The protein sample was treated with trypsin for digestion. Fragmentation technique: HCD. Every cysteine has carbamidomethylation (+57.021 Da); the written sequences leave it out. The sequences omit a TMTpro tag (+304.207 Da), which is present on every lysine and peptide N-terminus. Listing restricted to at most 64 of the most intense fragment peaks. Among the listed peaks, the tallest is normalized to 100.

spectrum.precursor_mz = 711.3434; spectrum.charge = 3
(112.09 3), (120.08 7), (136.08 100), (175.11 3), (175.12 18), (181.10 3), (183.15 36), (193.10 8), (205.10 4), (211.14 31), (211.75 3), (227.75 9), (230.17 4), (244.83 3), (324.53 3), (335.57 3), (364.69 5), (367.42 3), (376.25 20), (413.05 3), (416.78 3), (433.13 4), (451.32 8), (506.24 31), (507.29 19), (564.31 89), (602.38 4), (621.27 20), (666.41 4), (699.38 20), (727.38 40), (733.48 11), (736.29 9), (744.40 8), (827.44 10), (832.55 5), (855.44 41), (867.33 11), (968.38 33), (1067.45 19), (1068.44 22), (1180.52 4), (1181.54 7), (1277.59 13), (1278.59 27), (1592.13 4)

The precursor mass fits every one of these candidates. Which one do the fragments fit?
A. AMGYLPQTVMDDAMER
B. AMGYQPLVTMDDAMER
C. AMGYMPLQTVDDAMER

The answer is B. b and y ions with a match: 10 for A, 14 for B and 8 for C.

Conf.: 99%
Labelled peaks:
Imm-R-NH3	112.09
Imm-Y	136.08
y1	175.12
internal-PL-CO	183.15
internal-PL	211.14
b1	376.25
y4	506.24
b2	507.29
b3	564.31
y5	621.27
a4	699.38
b4	727.38
y6	736.29
a5	827.44
b5	855.44
y7	867.33
y8	968.38
y9	1067.45
y9 M+1	1068.44
y10	1180.52
y11	1277.59